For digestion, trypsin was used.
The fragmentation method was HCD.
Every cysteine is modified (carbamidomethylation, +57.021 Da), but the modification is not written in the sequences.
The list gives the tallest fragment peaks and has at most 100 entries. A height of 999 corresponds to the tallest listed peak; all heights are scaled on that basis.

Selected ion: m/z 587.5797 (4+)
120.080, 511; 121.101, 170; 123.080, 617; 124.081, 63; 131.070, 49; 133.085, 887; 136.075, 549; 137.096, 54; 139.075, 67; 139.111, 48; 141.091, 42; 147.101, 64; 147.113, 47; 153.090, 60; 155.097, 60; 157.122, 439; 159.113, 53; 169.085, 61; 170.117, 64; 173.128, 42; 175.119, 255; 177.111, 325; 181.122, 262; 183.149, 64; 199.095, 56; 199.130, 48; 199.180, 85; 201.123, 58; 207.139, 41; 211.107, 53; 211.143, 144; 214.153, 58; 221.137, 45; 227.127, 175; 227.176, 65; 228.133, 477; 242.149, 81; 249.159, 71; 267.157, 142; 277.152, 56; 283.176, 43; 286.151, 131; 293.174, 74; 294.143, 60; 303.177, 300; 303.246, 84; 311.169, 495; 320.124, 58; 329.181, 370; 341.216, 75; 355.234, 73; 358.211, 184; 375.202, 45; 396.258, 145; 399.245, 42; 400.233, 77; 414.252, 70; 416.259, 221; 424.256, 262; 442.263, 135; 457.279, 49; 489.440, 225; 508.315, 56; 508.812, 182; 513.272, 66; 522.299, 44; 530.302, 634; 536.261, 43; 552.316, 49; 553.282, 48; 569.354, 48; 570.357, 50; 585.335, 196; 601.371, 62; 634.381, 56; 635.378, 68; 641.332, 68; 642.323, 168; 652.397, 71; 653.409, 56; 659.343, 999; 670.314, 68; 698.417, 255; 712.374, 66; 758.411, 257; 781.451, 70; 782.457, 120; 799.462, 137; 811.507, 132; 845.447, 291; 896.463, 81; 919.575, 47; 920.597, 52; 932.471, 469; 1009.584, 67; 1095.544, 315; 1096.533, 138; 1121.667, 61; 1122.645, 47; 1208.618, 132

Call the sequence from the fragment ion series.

For the precursor at m/z 587.5797 in charge state 4+, the neutral mass is 2346.290 Da.

y series from the C-terminal end, starting value H2O + H+ (19.018):
y1 175.119: +156.101 = R
y2 303.177: +128.058 = Q
y3 416.259: +113.082 = L/I
y4 530.302: +114.043 = N
y5 659.343: +129.041 = E
y6 758.411: +99.068 = V
y7 845.447: +87.036 = S
y8 932.471: +87.024 = S
y9 1095.544: +163.073 = Y
y10 1208.618: +113.074 = L/I
Last y ion to whole peptide (MH+): 1138.68 = a stretch of undetermined residues

b series, N-terminal end first, starting from the mass of a proton (1.007):
b2 228.133: +227.126 = a gap that could be A + R, or L/I + N, or Q + V
b3 329.181: +101.048 = T
b4 442.263: +113.082 = L/I
b6 652.397: +210.134 = a gap that could be L/I + P
b7 799.462: +147.065 = F

Joining the ladders at b 799.462 and y 1208.618: 340.22 = a stretch of undetermined residues

What the steps support is <227.126>TL<210.134>F<340.22>LYSSVENLQR; they leave the rest open. Read L as L or I.

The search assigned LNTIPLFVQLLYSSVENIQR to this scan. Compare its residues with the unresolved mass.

LN weighs 227.127, for the gap of 227.126.
PL weighs 210.137, for the gap of 210.134.
VQL weighs 340.211, for the gap of 340.22.
Peptide mass: 2346.295 Da (calculated).

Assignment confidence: 99%
Peak identities: 175.119 is y1, 303.177 is y2, 416.259 is y3, 530.302 is y4, 659.343 is y5, 758.411 is y6, 845.447 is y7, 932.471 is y8, 1095.544 is y9, 1208.618 is y10, 228.133 is b2, 329.181 is b3, 442.263 is b4, 652.397 is b6, 799.462 is b7, 286.151 is y2-NH3, 513.272 is y4-NH3, 641.332 is y5-H2O, 642.323 is y5-NH3, 211.107 is b2-NH3, 311.169 is b3-H2O, 424.256 is b4-H2O, 634.381 is b6-H2O, 635.378 is b6-NH3, 781.451 is b7-H2O, 1121.667 is b10-H2O, 1122.645 is b10-NH3, 183.149 is internal IP-CO, 199.180 is internal LL-CO, 211.143 is internal IP, 214.153 is internal QL-CO, 227.176 is internal LL, 242.149 is internal QL, 249.159 is internal LY-CO, 277.152 is internal LY, 341.216 is internal VQL, 355.234 is internal QLL, 358.211 is internal PLF, 375.202 is internal FVQ, 457.279 is internal PLFV, 585.335 is internal PLFVQ, 698.417 is internal PLFVQL, 120.080 is Imm-F, 136.075 is Imm-Y